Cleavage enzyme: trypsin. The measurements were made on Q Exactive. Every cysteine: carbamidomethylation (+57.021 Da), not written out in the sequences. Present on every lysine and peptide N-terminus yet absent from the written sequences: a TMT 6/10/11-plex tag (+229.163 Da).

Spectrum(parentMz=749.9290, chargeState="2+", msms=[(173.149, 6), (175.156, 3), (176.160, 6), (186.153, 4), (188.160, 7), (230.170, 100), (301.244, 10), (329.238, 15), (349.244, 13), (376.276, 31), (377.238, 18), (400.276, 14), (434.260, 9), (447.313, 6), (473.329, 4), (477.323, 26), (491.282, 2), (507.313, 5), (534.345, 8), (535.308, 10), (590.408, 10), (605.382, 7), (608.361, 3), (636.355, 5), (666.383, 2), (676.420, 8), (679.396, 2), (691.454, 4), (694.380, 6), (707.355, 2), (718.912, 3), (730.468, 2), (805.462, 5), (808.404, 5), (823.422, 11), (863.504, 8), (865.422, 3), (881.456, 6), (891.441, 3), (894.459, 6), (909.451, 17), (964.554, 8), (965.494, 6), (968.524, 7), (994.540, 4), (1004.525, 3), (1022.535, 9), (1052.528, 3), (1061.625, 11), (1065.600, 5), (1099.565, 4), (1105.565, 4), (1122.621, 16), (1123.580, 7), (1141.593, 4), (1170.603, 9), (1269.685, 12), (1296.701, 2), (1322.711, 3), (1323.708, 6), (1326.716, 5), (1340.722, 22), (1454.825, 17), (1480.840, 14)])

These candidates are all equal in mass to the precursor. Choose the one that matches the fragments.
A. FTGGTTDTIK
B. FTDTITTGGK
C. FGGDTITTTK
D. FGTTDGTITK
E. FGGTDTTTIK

D fits best.

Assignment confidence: confident
Peak annotations: 376.28 (y1) | 477.32 (y2) | 590.41 (y3) | 691.45 (y4) | 863.50 (y6) | 964.55 (y7) | 1065.60 (y8) | 1122.62 (y9) | 377.24 (b1) | 434.26 (b2) | 535.31 (b3) | 636.36 (b4) | 808.40 (b6) | 909.45 (b7) | 1022.54 (b8) | 1123.58 (b9) | 730.47 (y5-H2O) | 891.44 (b7-H2O) | 1004.53 (b8-H2O) | 1105.57 (b9-H2O) | 349.24 (a1) | 507.31 (a3) | 608.36 (a4) | 881.46 (a7) | 994.54 (a8) | 230.17 (intact tag)